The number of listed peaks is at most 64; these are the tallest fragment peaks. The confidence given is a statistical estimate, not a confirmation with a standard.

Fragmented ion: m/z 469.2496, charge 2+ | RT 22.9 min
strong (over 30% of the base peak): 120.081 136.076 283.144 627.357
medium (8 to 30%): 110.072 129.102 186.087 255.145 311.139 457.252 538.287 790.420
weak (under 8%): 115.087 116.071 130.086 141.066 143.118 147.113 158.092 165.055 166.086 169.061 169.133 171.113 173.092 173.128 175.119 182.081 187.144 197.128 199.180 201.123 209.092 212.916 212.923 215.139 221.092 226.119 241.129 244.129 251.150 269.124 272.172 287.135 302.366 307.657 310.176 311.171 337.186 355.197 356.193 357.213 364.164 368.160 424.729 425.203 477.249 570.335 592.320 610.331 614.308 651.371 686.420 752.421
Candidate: FYGLGQPR - very high, 99%
Mods: none; Elemental formula: C44H64N12O11; Calculated mass: 936.4818 Da; Precursor mass error: +3.1 ppm; Explained intensity: 69%; Bond coverage: 6 of 7; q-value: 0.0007; Observed mass: 936.485 Da; Peptide ends: one end was not made by the enzyme
Matched peaks: 175.12 = y1, 272.17 = y2, 457.25 = y4, 570.34 = y5, 627.36 = y6, 790.42 = y7, 311.14 = b2, 368.16 = b3, 158.09 = y1-NH3, 255.15 = y2-NH3, 610.33 = y6-NH3, 283.14 = a2, 143.12 = GL-CO internal, 171.11 = GL internal, 186.09 = GQ internal, 221.09 = YG internal, 226.12 = QP internal, 356.19 = GLGQ internal, 120.08 = imm(F), 136.08 = imm(Y)

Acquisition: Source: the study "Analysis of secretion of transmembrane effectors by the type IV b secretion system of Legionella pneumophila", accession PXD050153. Taxonomy: Legionella pneumophila. Proteolysis was carried out with trypsin. The measurements used Q Exactive as the mass spectrometer and HCD for fragmentation.